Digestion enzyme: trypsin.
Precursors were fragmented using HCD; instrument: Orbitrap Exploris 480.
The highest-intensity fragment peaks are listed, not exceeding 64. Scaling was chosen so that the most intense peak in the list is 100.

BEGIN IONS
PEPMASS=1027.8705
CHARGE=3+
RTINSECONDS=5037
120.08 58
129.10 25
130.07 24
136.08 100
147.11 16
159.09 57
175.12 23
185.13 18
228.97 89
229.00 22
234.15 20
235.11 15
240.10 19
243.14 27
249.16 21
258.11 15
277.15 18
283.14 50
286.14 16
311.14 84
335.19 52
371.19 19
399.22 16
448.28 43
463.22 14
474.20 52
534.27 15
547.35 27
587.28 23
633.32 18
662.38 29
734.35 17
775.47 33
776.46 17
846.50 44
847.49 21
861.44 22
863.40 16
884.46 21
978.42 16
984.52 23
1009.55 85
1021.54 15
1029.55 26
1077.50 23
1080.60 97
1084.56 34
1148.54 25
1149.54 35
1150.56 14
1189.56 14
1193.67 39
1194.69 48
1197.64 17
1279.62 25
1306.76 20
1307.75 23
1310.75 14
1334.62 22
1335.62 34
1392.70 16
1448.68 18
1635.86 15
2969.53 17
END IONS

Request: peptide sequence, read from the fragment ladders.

Since the precursor at m/z 1027.8705 has charge 3+, its neutral mass is 3080.590 Da.

The y ladder begins at 19.018 (water plus a proton) and is read from the C-terminus:
y1 147.11: +128.09 = K
y2 234.15: +87.04 = S
y3 335.19: +101.04 = T
y4 448.28: +113.09 = L/I
y5 547.35: +99.07 = V
y6 662.38: +115.03 = D
y7 775.47: +113.09 = L/I
y8 846.50: +71.03 = A
y9 1009.55: +163.05 = Y
y10 1080.60: +71.05 = A
y11 1193.67: +113.07 = L/I
y12 1306.76: +113.09 = L/I
MH+ minus the last y ion: 1774.84 = an unassigned stretch

The b ladder begins at 1.007 (a proton) and is read from the N-terminus:
b2 311.14: +310.13 = a gap consistent with F + Y
b3 474.20: +163.06 = Y
b4 587.28: +113.08 = L/I
b5 734.35: +147.07 = F
b6 863.40: +129.05 = E
b7 978.42: +115.02 = D
b8 1077.50: +99.08 = V
b9 1148.54: +71.04 = A
b10 1334.62: +186.08 = W

From b 1334.62, y 1306.76 and the neutral mass: 441.22 = an unassigned stretch

Sequence with mass gaps: [310.13 Da]YLFEDVAW[441.22 Da]LLAYALDVLTSK. L is written for L/I.

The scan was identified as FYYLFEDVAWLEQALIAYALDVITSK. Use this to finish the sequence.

310.13: FY, 310.132 by calculation
441.22: LEQA, 441.222 by calculation
The whole peptide comes to 3080.579 Da, against 3080.590 measured.

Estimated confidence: very strong
Peak identities: 120.08 is F immonium; 129.10 is y1-H2O; 136.08 is Y immonium; 147.11 is y1; 159.09 is y3-H2O(2+); 185.13 is internal AL; 234.15 is y2; 235.11 is internal AY; 240.10 is internal EQ-H2O; 243.14 is internal LE; 249.16 is internal YL-CO; 258.11 is internal EQ; 277.15 is internal YL; 283.14 is a2; 286.14 is internal DVA; 311.14 is b2; 335.19 is y3; 371.19 is internal LEQ; 399.22 is internal ALDV; 448.28 is y4; 474.20 is b3; 547.35 is y5; 587.28 is b4; 662.38 is y6; 734.35 is b5; 775.47 is y7; 846.50 is y8; 863.40 is b6; 978.42 is b7; 1009.55 is y9; 1077.50 is b8; 1080.60 is y10; 1148.54 is b9; 1149.54 is b9 iso1; 1193.67 is y11; 1306.76 is y12; 1307.75 is y12 iso1; 1334.62 is b10; 1335.62 is b10 iso1